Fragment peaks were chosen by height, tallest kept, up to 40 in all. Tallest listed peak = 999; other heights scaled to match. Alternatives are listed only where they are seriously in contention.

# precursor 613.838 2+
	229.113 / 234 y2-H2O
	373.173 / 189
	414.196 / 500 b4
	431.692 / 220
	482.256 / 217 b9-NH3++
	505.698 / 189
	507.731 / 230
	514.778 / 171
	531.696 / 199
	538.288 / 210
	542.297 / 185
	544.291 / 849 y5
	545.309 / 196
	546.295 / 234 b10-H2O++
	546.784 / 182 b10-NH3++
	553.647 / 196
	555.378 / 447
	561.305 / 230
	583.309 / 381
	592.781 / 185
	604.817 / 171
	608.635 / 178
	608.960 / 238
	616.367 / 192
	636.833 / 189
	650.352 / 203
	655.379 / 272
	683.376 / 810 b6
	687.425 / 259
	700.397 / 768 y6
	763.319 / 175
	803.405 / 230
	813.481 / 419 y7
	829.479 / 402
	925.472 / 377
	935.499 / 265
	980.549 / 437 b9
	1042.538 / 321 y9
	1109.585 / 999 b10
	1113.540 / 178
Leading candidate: ALDNIRPSLEV - secure, 99%
Modifications: none
Calculated mass: 1225.6667 Da
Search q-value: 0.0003
Precursor neutral mass: 1225.661 Da
Peptide ends: one end was not made by the enzyme

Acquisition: Protease used: trypsin.